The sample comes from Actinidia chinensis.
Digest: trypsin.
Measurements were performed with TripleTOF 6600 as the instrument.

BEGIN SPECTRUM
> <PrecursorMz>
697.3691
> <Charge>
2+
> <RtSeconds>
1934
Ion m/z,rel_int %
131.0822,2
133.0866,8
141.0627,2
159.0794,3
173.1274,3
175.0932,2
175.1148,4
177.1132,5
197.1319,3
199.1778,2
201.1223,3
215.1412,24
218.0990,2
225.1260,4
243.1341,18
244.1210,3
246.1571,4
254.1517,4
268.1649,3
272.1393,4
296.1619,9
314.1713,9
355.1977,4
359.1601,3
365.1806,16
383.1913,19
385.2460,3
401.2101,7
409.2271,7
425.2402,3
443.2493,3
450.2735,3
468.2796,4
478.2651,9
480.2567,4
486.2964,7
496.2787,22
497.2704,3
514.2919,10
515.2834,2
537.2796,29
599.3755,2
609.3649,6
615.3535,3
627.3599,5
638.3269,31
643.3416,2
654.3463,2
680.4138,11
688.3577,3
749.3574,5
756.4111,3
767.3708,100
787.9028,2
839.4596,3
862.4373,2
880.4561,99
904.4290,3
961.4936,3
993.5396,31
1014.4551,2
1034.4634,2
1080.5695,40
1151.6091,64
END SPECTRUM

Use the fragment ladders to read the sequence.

The neutral mass calculated from the precursor m/z 697.3691 and charge 2+ is 1392.724 Da.

The y ladder begins at 19.018 (water plus a proton) and is read from the C-terminus:
y2 246.1571: +227.1393 = a gap that could be A + R, or L/I + N, or Q + V
y3 409.2271: +163.0700 = Y
y4 480.2567: +71.0296 = A
y5 537.2796: +57.0229 = G
y6 638.3269: +101.0473 = T
y7 767.3708: +129.0439 = E
y8 880.4561: +113.0853 = L/I
y9 993.5396: +113.0835 = L/I
y10 1080.5695: +87.0299 = S
y11 1151.6091: +71.0396 = A
What is left from the last y ion to MH+: 242.12 = a gap that could be E + L/I, or K + N

b-ion series, N-terminus onward, starting at 1.007 (a proton):
b2 243.1341: +242.1268 = a gap that could be E + L/I, or K + N
b3 314.1713: +71.0372 = A
b4 401.2101: +87.0388 = S
b5 514.2919: +113.0818 = L/I
b7 756.4111: +242.1192 = a gap that could be E + L/I, or K + N, or N + Q

What the steps support is [gap 242.1268]ASLLETGAY[gap 227.1393]; they leave the rest open. Mass does not tell L from I, so L stands for either.

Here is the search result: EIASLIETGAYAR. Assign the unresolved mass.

EI accounts for the 242.1268 gap (calc. 242.127).
AR accounts for the 227.1393 gap (calc. 227.138).
The whole peptide comes to 1392.725 Da, against 1392.724 measured.

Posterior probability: 0.99
Ion assignments: 173.1274 internal SL-CO, 201.1223 internal SL, 215.1412 a2+, 225.1260 b2-H2O+, 243.1341 b2+, 246.1571 y2+, 296.1619 b3-H2O+, 314.1713 b3+, 359.1601 internal ETGA, 383.1913 b4-H2O+, 385.2460 internal IASL, 401.2101 b4+, 409.2271 y3+, 443.2493 internal SLIE, 480.2567 y4+, 486.2964 a5+, 496.2787 b5-H2O+, 497.2704 y9++, 514.2919 b5+, 537.2796 y5+, 609.3649 b6-H2O+, 638.3269 y6+, 688.3577 prec-H2O++, 749.3574 y7-H2O+, 756.4111 b7+, 767.3708 y7+, 839.4596 b8-H2O+, 862.4373 y8-H2O+, 880.4561 y8+, 993.5396 y9+, 1080.5695 y10+, 1151.6091 y11+